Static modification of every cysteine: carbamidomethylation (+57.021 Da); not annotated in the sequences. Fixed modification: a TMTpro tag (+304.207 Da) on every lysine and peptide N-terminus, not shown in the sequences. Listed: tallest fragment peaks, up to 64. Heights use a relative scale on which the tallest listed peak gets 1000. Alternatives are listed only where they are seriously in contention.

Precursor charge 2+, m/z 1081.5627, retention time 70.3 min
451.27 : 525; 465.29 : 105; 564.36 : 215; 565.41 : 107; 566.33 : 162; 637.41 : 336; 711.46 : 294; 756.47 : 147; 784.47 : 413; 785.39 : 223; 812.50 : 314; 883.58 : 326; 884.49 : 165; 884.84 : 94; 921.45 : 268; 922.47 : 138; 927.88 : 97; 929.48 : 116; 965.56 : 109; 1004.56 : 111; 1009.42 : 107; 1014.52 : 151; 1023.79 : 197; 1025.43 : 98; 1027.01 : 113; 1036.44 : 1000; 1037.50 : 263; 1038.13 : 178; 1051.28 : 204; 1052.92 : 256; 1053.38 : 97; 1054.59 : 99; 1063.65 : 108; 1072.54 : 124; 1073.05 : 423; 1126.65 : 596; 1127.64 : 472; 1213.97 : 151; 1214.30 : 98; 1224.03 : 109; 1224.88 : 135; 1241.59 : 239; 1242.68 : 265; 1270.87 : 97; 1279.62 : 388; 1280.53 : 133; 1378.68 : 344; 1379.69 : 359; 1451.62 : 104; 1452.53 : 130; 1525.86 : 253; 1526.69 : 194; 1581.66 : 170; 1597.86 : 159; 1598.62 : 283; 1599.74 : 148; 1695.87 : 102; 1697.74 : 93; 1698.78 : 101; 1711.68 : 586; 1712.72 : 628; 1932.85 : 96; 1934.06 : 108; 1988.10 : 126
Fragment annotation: b6 (1036.44), b12 isotope (1712.72), y7 (1126.65), b12 (1711.68), y1 (451.27), y7 isotope (1127.64), b4 (784.47), b8 (1279.62), y9 isotope (1379.69), y9 (1378.68), b3 (637.41), y5 (883.58), y4 (812.50), y3 (711.46), b11 (1598.62), b5 (921.45), b6 isotope (1037.50), y10 (1525.86), y8 (1241.59), b4 isotope (785.39), y2 (564.36), y10 isotope (1526.69), b11-NH3 (1581.66), y5 isotope (884.49), b2 (566.33), b11 isotope (1599.74), a4 (756.47), b5 isotope (922.47), b8 isotope (1280.53), parent-H2O++ (1072.54), y2 isotope (565.41), b1 (465.29), b10 (1451.62), y12 isotope (1698.78), y12 (1697.74)
Proposed peptide: CTAFHDNEATFLK - 99%
Elemental formula: C84[13C]14H150N20[15N]4O28S
Explained intensity: 71%
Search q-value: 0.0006
Specificity: one end was not made by the enzyme

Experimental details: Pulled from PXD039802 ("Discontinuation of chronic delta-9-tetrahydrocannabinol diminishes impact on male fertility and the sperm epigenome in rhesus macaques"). This one is from Macaca mulatta. Sample details: run type: fraction series; material: seminal fluid; mixed conditions: pre-THC, moderate THC, heavy THC and post-discontinuation samples plus pooled reference. The digestion used trypsin. The experiment used Orbitrap Fusion as its mass spectrometer. Fragment tolerance: 0.5 m/z.